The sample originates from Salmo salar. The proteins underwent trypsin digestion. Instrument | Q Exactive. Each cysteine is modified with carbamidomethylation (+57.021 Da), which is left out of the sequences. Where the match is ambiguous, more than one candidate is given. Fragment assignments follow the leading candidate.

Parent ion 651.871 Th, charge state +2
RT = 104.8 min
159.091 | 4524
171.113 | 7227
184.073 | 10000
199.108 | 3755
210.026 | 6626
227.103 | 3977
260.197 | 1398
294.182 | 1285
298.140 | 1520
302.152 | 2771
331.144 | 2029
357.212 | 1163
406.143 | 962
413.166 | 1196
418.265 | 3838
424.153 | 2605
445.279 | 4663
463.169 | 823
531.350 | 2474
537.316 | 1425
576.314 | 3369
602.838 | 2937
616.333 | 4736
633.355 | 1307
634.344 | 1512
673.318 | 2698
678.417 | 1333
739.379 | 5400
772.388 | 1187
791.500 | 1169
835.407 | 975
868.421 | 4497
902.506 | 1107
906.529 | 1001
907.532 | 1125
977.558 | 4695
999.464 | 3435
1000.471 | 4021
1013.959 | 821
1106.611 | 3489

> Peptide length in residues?
12 residues long.

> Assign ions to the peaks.
y2 +LK = 260.197; y4 +SA = 418.265; y5 +I = 531.350; y6 +F = 678.417; y7 +L = 791.500; y8 +D = 906.529; y9 +A = 977.558; y10 +E = 1106.611; b7 = 772.388; y8 M+1 = 907.532

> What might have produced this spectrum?
VPEADLFISALK
Probability correct: 99%